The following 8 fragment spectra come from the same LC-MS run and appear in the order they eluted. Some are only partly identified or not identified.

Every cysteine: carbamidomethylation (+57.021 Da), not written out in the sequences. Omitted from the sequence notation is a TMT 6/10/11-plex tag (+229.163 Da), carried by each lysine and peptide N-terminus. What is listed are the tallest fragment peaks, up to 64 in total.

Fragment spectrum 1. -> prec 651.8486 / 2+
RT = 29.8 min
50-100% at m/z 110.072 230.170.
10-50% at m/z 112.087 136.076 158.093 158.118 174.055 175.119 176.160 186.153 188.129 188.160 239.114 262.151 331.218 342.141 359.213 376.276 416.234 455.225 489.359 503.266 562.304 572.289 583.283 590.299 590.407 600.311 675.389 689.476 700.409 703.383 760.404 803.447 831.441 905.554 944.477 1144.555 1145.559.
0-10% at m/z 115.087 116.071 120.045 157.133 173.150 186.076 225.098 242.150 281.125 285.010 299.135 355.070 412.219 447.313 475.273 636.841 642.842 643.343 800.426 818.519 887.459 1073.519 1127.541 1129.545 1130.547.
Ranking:
- EGSSIGAID(-18.01)SR - fairly confident, 90%
Modified residues: dehydration on D9
Mass error: +3.7 ppm
Measured neutral mass: 1301.683 Da
Order not fixed by the main ion series: I8-D9
Assignments: 175.119 = y1+, 262.151 = y2+, 600.311 = y6+, 800.426 = y8+, 887.459 = y9+, 944.477 = y10+, 359.213 = b1+, 416.234 = b2+, 503.266 = b3+, 590.299 = b4+, 703.383 = b5+, 760.404 = b6+, 831.441 = b7+, 158.093 = y1-NH3+, 342.141 = y3-NH3+, 455.225 = y4-NH3+, 583.283 = y6-NH3+, 572.289 = b4-H2O+, 331.218 = a1+, 475.273 = a3+, 562.304 = a4+, 675.389 = a5+, 803.447 = a7+, 642.842 = parent-H2O++, 242.150 = int IGA, 112.087 = immonium R-NH3, 230.170 = intact tag, 643.343 = parent-H2O++ iso1

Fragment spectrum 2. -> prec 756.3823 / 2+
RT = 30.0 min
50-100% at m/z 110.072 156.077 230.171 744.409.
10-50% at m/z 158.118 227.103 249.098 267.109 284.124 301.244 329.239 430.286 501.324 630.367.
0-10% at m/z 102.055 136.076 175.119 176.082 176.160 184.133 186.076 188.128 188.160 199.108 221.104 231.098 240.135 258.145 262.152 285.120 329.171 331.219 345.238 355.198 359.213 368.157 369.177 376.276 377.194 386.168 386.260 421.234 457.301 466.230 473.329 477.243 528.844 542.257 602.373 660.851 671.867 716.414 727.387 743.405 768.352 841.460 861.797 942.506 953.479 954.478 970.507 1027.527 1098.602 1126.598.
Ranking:
- VTAENPEGVTEH - confident, 99%
Modified residues: only the fixed ones
Mass error: +2.3 ppm
Measured neutral mass: 1510.750 Da
Order not fixed by the main ion series: none
Assignments: 156.077 = y1+, 285.120 = y2+, 386.168 = y3+, 542.257 = y5+, 768.352 = y7+, 329.239 = b1+, 430.286 = b2+, 501.324 = b3+, 630.367 = b4+, 744.409 = b5+, 841.460 = b6+, 970.507 = b7+, 1027.527 = b8+, 1126.598 = b9+, 267.109 = y2-H2O+, 368.157 = y3-H2O+, 727.387 = b5-NH3+, 953.479 = b7-NH3+, 301.244 = a1+, 473.329 = a3+, 602.373 = a4+, 716.414 = a5+, 942.506 = a7+, 1098.602 = a9+, 199.108 = int PE-CO, 227.103 = int PE, 231.098 = int TE, 240.135 = int GVT-H2O, 258.145 = int GVT, 284.124 = int PEG, 102.055 = immonium E, 110.072 = immonium H, 230.171 = intact tag, 954.478 = b7-NH3+ iso1

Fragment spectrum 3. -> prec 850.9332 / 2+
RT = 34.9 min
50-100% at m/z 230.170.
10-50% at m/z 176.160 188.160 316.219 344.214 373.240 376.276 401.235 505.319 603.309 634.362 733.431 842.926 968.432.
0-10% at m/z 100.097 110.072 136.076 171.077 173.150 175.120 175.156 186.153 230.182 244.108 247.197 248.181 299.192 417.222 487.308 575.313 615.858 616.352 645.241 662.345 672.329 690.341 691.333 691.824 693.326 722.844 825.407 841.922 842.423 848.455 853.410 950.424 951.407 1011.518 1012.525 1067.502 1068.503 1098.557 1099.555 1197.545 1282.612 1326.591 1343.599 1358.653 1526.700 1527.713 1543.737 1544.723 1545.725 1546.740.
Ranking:
- NGW(+15.99)SYDVEEK - leaning, 75%
Measured neutral mass: 1699.852 Da
Assignments: 376.276 = y1+, 505.319 = y2+, 634.362 = y3+, 733.431 = y4+, 848.455 = y5+, 1011.518 = y6+, 1098.557 = y7+, 344.214 = b1+, 401.235 = b2+, 603.309 = b3+, 690.341 = b4+, 853.410 = b5+, 968.432 = b6+, 1067.502 = b7+, 487.308 = y2-H2O+, 616.352 = y3-H2O+, 1282.612 = y8-H2O+, 672.329 = b4-H2O+, 950.424 = b6-H2O+, 951.407 = b6-NH3+, 316.219 = a1+, 373.240 = a2+, 575.313 = a3+, 662.345 = a4+, 825.407 = a5+, 841.922 = parent-H2O++, 842.423 = parent-NH3++, 136.076 = immonium Y, 230.170 = intact tag, 842.926 = parent-NH3++ iso1, 1012.525 = y6+ iso1

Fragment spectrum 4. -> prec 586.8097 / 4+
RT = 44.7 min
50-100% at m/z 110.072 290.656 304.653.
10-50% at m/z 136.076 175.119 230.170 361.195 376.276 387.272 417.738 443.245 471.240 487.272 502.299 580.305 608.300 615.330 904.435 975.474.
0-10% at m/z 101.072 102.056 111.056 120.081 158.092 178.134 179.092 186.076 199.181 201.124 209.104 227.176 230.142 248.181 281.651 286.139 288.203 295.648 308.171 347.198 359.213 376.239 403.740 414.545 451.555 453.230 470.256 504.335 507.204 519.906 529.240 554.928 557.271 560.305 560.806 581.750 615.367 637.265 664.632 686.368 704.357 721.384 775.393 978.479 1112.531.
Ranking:
- D(-18.01)GSHLIIDGLHAEASDDLVR - leaning, 70%
- DGS(-18.01)HLIIDGLHAEASDDLVR - doubtful, 20%
Measured neutral mass: 2343.210 Da
Assignments under the best match: 175.119 = y1+, 387.272 = y3+, 502.299 = y4+, 704.357 = y6+, 775.393 = y7+, 904.435 = y8+, 975.474 = y9+, 1112.531 = y10+, 471.240 = b3+, 608.300 = b4+, 304.653 = b4++, 721.384 = b5+, 361.195 = b5++, 417.738 = b6++, 560.305 = b9++, 158.092 = y1-NH3+, 453.230 = b3-H2O+, 295.648 = b4-H2O++, 443.245 = a3+, 580.305 = a4+, 199.181 = int LI-CO, 209.104 = int HA, 227.176 = int LI, 286.139 = int IDG, 308.171 = int GLH, 102.056 = immonium E, 110.072 = immonium H, 230.170 = intact tag, 560.806 = b9++ iso1

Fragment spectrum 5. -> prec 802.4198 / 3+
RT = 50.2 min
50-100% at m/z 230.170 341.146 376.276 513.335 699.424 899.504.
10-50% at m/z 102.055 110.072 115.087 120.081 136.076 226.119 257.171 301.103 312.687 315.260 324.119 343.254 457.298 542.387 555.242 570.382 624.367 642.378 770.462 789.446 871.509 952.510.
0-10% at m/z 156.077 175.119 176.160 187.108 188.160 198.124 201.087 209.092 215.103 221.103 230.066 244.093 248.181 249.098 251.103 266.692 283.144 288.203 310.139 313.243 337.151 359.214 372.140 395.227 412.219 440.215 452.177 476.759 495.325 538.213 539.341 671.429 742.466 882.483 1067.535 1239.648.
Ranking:
- INLEAEPQDVN(+0.98)YFEHK - confident, 99%
Modified residues: deamidation on N11
Mass error: +2.5 ppm
Measured neutral mass: 2404.238 Da
Order not fixed by the main ion series: P7-D9
Assignments: 376.276 = y1+, 513.335 = y2+, 257.171 = y2++, 642.378 = y3+, 789.446 = y4+, 395.227 = y4++, 952.510 = y5+, 476.759 = y5++, 1067.535 = y6+, 343.254 = b1+, 457.298 = b2+, 570.382 = b3+, 699.424 = b4+, 770.462 = b5+, 899.504 = b6+, 1239.648 = b9+, 495.325 = y2-H2O+, 624.367 = y3-H2O+, 312.687 = y3-H2O++, 882.483 = b6-NH3+, 315.260 = a1+, 542.387 = a3+, 671.429 = a4+, 742.466 = a5+, 871.509 = a6+, 187.108 = int DV-CO, 198.124 = int PQ-CO, 201.087 = int EA, 215.103 = int DV, 226.119 = int PQ, 244.093 = int QD, 341.146 = int PQD, 440.215 = int PQDV, 555.242 = int PQDVN(+0.98), 102.055 = immonium E, 110.072 = immonium H, 120.081 = immonium F, 136.076 = immonium Y, 230.170 = intact tag

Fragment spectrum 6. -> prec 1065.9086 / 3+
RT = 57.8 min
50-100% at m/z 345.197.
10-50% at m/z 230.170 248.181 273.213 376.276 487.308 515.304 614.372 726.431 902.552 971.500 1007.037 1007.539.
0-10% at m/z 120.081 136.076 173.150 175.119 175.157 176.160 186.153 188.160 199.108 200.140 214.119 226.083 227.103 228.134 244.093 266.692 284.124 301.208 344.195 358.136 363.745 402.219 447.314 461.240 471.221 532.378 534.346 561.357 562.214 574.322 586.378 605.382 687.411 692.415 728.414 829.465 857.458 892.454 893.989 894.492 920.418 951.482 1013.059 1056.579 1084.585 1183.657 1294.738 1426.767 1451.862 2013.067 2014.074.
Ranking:
- N(+0.98)GIVNENIVPEGYDFVFRPISASAK - confident, 99%
Modified residues: deamidation on N1
Mass error: +0.7 ppm
Measured neutral mass: 3194.704 Da
Order not fixed by the main ion series: P10-E11, G12-D14, F15-R18, P19-I20
Assignments: 376.276 = y1+, 447.314 = y2+, 534.346 = y3+, 605.382 = y4+, 692.415 = y5+, 902.552 = y7+, 1451.862 = y11+, 726.431 = y11++, 893.989 = y14++, 2013.067 = y16+, 1007.037 = y16++, 1056.579 = y17++, 345.197 = b1+, 402.219 = b2+, 515.304 = b3+, 614.372 = b4+, 728.414 = b5+, 857.458 = b6+, 971.500 = b7+, 1084.585 = b8+, 1183.657 = b9+, 487.308 = a3+, 586.378 = a4+, 829.465 = a6+, 199.108 = int PE-CO, 200.140 = int NI-CO, 214.119 = int VN, 226.083 = int NE-H2O, 227.103 = int PE, 228.134 = int NI, 244.093 = int NE, 284.124 = int PEG, 358.136 = int NEN, 471.221 = int NENI, 562.214 = int PEGYD, 120.081 = immonium F, 136.076 = immonium Y, 230.170 = intact tag, 894.492 = y14++ iso1, 1007.539 = y16++ iso1, 2014.074 = y16+ iso1

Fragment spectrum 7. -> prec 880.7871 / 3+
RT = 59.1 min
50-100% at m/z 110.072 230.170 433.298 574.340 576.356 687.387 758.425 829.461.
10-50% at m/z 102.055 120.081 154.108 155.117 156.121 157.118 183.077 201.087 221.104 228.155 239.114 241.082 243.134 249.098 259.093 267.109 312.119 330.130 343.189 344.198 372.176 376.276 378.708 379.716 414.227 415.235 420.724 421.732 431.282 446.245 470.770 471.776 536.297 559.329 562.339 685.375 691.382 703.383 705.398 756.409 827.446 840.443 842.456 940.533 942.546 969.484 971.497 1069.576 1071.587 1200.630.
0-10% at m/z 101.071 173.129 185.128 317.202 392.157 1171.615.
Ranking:
- SDLQAALEEVEGSLEHEES(-18.01)K - doubtful, 25%
- SDLQAALEEVEGSLEHEE(-18.01)SK - doubtful, 15%
Measured neutral mass: 2639.339 Da
Assignments under the best match: 376.276 = y1+, 574.340 = y3+, 703.383 = y4+, 840.443 = y5+, 420.724 = y5++, 969.484 = y6+, 317.202 = b1+, 685.375 = y4-H2O+, 343.189 = y4-H2O++, 372.176 = int LEE, 101.071 = immonium Q, 102.055 = immonium E, 110.072 = immonium H, 230.170 = intact tag

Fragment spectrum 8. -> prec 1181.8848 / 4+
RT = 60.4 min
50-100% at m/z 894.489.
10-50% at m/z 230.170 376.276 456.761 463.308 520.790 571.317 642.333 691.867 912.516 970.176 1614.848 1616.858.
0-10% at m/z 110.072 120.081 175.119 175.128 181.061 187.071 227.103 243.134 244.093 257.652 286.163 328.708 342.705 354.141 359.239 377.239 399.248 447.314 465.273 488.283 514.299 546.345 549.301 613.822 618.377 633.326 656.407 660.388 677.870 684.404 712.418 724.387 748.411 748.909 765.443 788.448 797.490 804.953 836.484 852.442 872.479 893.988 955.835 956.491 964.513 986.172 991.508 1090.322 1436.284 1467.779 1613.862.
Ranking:
- FHGILDQGEGVLIIFDEPPVDKTYEAALETIQNM(+15.99)SK at M+3 - fairly confident, 90%
Modified residues: oxidation on M34
Measured neutral mass: 4723.510 Da (M+3 peak)
Order not fixed by the main ion series: I14-I31, N33-M34
Assignments: 376.276 = y1+, 463.308 = y2+, 724.387 = y4+, 852.442 = y5+, 1613.862 = y24++, 377.239 = b1+, 514.299 = b2+, 257.652 = b2++, 571.317 = b3+, 286.163 = b3++, 684.404 = b4+, 342.705 = b4++, 797.490 = b5+, 399.248 = b5++, 912.516 = b6+, 456.761 = b6++, 520.790 = b7++, 549.301 = b8++, 613.822 = b9++, 642.333 = b10++, 691.867 = b11++, 748.411 = b12++, 804.953 = b13++, 546.345 = y3-CH4SO+, 660.388 = y4-CH4SO+, 788.448 = y5-CH4SO+, 633.326 = b10-H2O++, 656.407 = a4+, 187.071 = int GE, 227.103 = int EP, 243.134 = int LE, 244.093 = int DQ, 110.072 = immonium H, 120.081 = immonium F, 230.170 = intact tag, 748.909 = b12++ iso1

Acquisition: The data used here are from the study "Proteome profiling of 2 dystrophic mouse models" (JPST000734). Taxon: Mus musculus. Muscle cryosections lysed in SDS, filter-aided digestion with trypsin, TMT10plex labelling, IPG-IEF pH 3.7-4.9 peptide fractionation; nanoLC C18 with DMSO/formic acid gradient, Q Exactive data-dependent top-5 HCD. Conditions of this sample: strain: C57BL/6 background; material: tibialis anterior muscle; health: mixed: healthy and Duchenne muscular dystrophy models; time: 16 weeks of age; multiplexed genotypes: wild type, mdx, mdx52 (3 mice each); fraction: IEF fraction 31. Enzyme: trypsin. Instrument and fragmentation method: Q Exactive, HCD.